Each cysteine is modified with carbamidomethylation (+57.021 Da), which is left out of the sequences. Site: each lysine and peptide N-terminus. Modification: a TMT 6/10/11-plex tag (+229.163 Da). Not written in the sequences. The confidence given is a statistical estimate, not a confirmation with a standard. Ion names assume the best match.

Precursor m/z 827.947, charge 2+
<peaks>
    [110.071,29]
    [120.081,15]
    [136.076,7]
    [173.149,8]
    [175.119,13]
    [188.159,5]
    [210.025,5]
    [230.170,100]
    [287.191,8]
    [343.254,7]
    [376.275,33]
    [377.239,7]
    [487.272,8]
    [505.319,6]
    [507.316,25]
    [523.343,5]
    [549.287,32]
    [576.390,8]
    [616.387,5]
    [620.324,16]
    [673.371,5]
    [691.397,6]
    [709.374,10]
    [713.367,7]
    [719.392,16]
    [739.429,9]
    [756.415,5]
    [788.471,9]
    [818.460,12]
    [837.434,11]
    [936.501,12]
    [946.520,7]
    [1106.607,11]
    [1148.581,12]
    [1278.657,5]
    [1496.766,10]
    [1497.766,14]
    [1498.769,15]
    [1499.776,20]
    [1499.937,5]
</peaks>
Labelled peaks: 376.275 y1 +K, 507.316 y2 +M, 709.374 y4 +SD, 837.434 y5 +Q, 936.501 y6 +V, 1106.607 y8 +AV, 1278.657 y10 +GD, 377.239 b1 +F, 549.287 b3 +GD, 620.324 b4 +A, 719.392 b5 +V, 818.460 b6 +V, 946.520 b7 +Q, 1148.581 b9 +SD, 691.397 a5, 120.081 imm F, 230.170 whole tag
Best match: FGDAVVQSDMK
Match confidence: high, 99%
Alternatives: -
Chemical formula: C67[13C]8H121N15[15N]2O22S
Intensity explained: 61%
Backbone bonds with an ion: 8 of 10
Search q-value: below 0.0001
Measured neutral mass: 1653.879 Da
Order taken from the database: G2-D3, S8-D9

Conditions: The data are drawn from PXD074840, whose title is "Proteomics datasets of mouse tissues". Species sampled: Mus musculus. Recorded for this sample: strain: C57BL/6N; sex: male and female mixed in TMT set. Cleaved with trypsin. Setup: Orbitrap Exploris 240, HCD.